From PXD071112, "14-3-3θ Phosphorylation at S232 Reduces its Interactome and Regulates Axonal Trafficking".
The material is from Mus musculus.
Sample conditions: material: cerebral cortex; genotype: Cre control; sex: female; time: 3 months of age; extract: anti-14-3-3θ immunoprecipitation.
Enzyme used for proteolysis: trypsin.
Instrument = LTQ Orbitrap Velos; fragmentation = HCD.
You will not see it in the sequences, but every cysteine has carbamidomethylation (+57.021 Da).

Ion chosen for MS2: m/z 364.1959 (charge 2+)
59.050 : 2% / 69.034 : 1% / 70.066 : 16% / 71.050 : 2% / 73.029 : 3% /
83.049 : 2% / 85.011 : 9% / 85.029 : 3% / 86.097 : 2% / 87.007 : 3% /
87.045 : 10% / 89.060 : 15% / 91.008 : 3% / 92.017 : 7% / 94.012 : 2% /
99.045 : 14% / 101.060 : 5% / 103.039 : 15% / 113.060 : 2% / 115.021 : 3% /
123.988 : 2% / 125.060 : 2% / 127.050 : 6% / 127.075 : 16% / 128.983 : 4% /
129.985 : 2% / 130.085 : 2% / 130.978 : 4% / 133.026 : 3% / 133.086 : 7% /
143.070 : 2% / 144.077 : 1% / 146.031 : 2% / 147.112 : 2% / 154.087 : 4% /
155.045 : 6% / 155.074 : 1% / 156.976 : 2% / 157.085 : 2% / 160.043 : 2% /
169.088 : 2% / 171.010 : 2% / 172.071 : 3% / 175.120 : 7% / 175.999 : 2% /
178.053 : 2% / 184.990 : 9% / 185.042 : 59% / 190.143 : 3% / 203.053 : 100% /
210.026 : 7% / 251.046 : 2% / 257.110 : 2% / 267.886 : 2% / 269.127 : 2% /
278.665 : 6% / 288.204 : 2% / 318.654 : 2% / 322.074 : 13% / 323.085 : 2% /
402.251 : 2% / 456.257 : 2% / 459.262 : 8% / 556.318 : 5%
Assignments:
P immonium 70.066
L/I immonium 86.097
a2 144.077
b2-NH3 155.045
b2 172.071
y1 175.120
b3 269.127
y5++ 278.665
y2 288.204
y3 402.251
y4 459.262
y5 556.318
Peptide: GNPGNIR
P(correct): 55%
Not ruled out: n/a
Measured neutral mass: 726.377 Da